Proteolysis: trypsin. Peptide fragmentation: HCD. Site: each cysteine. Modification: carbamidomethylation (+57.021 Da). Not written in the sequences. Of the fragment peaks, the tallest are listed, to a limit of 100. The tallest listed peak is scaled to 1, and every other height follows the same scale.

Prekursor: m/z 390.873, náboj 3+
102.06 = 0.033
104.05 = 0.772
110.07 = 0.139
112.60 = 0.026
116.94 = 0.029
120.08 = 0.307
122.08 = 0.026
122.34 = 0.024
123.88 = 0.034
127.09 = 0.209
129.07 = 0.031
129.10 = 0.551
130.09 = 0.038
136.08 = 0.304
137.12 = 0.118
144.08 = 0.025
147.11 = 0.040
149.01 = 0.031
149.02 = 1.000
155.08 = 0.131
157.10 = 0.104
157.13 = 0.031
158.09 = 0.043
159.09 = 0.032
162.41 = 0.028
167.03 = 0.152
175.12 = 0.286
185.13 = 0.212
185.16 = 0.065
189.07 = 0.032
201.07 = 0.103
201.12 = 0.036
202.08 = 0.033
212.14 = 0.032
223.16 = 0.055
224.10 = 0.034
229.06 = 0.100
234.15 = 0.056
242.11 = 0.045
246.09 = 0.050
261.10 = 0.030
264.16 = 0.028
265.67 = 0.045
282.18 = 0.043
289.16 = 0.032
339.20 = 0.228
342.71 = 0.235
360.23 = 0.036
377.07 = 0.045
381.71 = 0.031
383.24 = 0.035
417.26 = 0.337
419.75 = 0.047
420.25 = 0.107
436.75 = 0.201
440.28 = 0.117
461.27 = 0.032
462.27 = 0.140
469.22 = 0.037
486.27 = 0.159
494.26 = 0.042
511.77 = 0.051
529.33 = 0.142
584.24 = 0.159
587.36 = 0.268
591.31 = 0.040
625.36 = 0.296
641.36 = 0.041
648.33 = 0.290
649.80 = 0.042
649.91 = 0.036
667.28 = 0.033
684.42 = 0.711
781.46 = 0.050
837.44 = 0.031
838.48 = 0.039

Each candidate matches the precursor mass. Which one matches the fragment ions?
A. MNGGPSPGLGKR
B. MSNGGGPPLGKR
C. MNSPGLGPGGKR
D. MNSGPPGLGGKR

MNSGPPGLGGKR, listed as D. A count of matched b and y ions gives 4 for A, 5 for B, 8 for C and 12 for D.

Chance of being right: 0.99
Interpreted peaks: imm(M) at 104.05, y7 at 684.42, y4 at 417.26, y1 at 175.12, y6 at 587.36, y7²⁺ at 342.71, b6 at 584.24, b2-NH3 at 229.06, y11-NH3²⁺ at 511.77, y8 at 781.46, b2 at 246.09, y9²⁺ at 419.75, y5²⁺ at 265.67, int. SGP at 242.11, y1-NH3 at 158.09, y9 at 838.48, y3 at 360.23, int. SGP-H2O at 224.10